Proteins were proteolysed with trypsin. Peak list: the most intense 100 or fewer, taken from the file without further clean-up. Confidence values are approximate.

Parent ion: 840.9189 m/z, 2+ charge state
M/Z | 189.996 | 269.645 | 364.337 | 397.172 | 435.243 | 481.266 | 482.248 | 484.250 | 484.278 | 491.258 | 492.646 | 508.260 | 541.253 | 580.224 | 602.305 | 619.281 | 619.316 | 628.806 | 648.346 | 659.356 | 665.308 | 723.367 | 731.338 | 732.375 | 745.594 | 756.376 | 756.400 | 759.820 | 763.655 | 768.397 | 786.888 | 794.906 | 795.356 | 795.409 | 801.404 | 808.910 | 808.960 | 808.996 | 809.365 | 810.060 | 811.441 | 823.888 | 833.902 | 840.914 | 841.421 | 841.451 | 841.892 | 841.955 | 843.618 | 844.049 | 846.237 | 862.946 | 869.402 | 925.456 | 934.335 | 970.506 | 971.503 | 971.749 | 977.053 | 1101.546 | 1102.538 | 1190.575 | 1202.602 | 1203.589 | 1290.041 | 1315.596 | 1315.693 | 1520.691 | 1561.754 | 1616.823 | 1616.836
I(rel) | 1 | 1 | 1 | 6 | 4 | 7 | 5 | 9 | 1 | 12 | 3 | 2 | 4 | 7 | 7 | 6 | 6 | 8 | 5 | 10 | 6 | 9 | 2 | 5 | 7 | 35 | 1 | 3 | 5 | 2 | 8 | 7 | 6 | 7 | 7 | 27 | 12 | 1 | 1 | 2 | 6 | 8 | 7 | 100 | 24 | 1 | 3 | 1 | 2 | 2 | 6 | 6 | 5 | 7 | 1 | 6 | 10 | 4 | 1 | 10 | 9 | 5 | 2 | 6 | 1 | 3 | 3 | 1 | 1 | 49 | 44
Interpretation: M(+15.99)AFLTMTLHQGGTTR
Conf.: almost certain, 99%
Mods: oxidation on M1
Elemental formula: C71H117N21O22S2
Share of listed intensity explained: 42%
Bonds covered: 7 of 14
Measured neutral mass: 1679.823 Da
Ion assignments: y5 at 491.26 | y6 at 619.32 | y13-NH3++ at 723.37 | y7 at 756.38 | precursor-CH4SO++ at 808.91 | precursor++ at 840.91 | precursor++ 13C at 841.42 | b8 at 925.46 | y9 at 970.51 | y10 at 1101.55 | b10 at 1190.58 | y11 at 1202.60 | y12 at 1315.69